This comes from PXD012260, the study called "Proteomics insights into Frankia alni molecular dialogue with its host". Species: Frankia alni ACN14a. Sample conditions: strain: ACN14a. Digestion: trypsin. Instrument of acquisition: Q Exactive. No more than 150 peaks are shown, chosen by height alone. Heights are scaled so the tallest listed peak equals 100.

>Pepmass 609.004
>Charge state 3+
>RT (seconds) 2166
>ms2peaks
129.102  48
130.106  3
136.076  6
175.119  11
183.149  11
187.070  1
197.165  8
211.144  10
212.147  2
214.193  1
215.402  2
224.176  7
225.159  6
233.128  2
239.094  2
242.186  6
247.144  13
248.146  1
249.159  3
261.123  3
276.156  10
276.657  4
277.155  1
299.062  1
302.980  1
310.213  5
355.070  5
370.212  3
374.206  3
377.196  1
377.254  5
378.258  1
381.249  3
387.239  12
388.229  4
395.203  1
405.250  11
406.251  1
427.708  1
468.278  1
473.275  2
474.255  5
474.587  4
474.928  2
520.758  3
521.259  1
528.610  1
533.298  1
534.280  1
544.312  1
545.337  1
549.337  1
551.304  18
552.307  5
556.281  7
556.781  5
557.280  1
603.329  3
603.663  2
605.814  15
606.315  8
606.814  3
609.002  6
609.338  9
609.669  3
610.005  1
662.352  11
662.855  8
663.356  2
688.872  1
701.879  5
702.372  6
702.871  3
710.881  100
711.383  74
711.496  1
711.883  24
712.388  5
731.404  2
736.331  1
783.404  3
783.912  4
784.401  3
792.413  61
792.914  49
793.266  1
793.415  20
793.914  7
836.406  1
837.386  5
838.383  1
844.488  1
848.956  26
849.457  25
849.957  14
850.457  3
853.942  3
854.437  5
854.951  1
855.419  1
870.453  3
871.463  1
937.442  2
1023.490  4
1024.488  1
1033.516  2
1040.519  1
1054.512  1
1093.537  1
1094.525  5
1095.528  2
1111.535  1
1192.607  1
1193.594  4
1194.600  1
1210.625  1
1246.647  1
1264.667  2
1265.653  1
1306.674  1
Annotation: 136.08 (imm. Y), 175.12 (y1), 183.15 (internal PI-CO), 211.14 (internal PI), 212.15 (internal PI 13C), 214.19 (a2), 224.18 (b2-H2O), 225.16 (b2-NH3), 233.13 (internal YP-CO), 242.19 (b2), 249.16 (internal LY-CO), 261.12 (internal YP), 276.16 (y4++), 276.66 (y4++ 13C), 277.16 (internal LY), 310.21 (internal PIV), 374.21 (internal LYP), 377.20 (internal GYR), 377.25 (a3), 378.26 (a3 13C), 381.25 (internal PIVA), 387.24 (b3-H2O), 405.25 (b3), 406.25 (b3 13C), 427.71 (y7++), 468.28 (internal PIVAS), 473.28 (internal YPIV), 474.26 (y13+++), 474.59 (y13+++ 13C), 520.76 (y9++), 521.26 (y9++ 13C), 528.61 (y14+++), 533.30 (y4-H2O), 534.28 (y4-NH3), 551.30 (y4), 552.31 (y4 13C), 556.28 (y10++), 556.78 (y10++ 13C), 557.28 (y10++ 13C2), 603.33 (p-NH3+++), 603.66 (p-NH3+++ 13C), 605.81 (y11++), 606.32 (y11++ 13C), 606.81 (y11++ 13C2), 609.00 (p+++), 609.34 (p+++ 13C), 609.67 (p+++ 13C2), 610.01 (p+++ 13C3), 662.35 (y12++), 662.86 (y12++ 13C), 663.36 (y12++ 13C2), 701.88 (y13-H2O++), 702.37 (y13-NH3++), 702.87 (y13-NH3++ 13C), 710.88 (y13++), 711.38 (y13++ 13C), 711.88 (y13++ 13C2), 712.39 (y13++ 13C3), 736.33 (y6-NH3), 783.40 (y14-H2O++), 783.91 (y14-H2O++ 13C), 792.41 (y14++), 792.91 (y14++ 13C), 793.42 (y14++ 13C2), 793.91 (y14++ 13C3), 836.41 (y7-H2O), 837.39 (y7-NH3), 838.38 (y7-NH3 13C), 848.96 (y15++), 849.46 (y15++ 13C), 849.96 (y15++ 13C2), 850.46 (y15++ 13C3), 1023.49 (y9-NH3), 1024.49 (y9-NH3 13C), 1040.52 (y9), 1093.54 (y10-H2O), 1094.53 (y10-NH3), 1095.53 (y10-NH3 13C), 1192.61 (y11-H2O), 1193.59 (y11-NH3), 1194.60 (y11-NH3 13C), 1210.63 (y11), 1306.67 (y12-NH3)
Possible peptides:
  KLYPIVASVTSDGYRR 0.99
Theoretical neutral mass: 1823.9894 Da; Matched intensity: 85%; Cleavages seen: 10 of 15; From protein: Proteasome subunit beta (prcB, Q0RLT7); Location: 236-251; Species: Frankia alni; Observed mass: 1823.990 Da